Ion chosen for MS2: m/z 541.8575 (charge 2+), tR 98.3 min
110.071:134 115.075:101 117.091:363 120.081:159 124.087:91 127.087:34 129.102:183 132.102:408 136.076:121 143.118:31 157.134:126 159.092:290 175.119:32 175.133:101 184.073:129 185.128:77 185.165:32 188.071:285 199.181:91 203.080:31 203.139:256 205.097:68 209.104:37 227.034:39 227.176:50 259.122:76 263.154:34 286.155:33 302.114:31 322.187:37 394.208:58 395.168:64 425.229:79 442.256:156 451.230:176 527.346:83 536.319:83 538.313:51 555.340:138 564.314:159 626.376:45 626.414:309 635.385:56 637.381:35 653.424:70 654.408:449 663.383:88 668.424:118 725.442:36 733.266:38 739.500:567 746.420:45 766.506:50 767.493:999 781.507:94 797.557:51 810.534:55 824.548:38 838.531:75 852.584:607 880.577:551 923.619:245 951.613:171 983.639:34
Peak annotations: 767.493 = b6, 852.584 = a7, 739.500 = a6, 880.577 = b7, 654.408 = b5, 132.102 = y1, 626.414 = a5, 159.092 = immonium W, 203.139 = y2, 923.619 = a8, 951.613 = b8, 442.256 = b3, 555.340 = b4, 527.346 = a4, 425.229 = b3-NH3, 185.128 = y2-H2O, 538.313 = b4-NH3, 797.557 = y7, 637.381 = b5-NH3, 983.639 = y8, 286.155 = b2
Putative peptide: VWRLVLLAL
Match probability: 99%
Lower-ranked matches: -
Formula: C54H91N13O10 | Monoisotopic mass: 1081.7012 Da | Error: -0.7 ppm | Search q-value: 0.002 | Protein: Thrombospondin-2 (THBS2, P35442) | Measured neutral mass: 1081.700 Da | Stretches of unproven order: none

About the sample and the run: Species sampled: Homo sapiens. Frozen tumor tissue homogenized in CHAPS lysis buffer; MHC I complexes immunoprecipitated with W6/32 antibody beads, acid-eluted, peptides desalted on C18 stage tips; label-free nanoLC-MS/MS (C18, positive mode) on Q Exactive HF or Orbitrap Exploris 480. Sample conditions: material: lung tumor tissue; clinical group: non-small cell lung carcinoma; extract: MHC class I immunoprecipitation (W6/32), eluted peptides. These are peptides measured without any protease digest.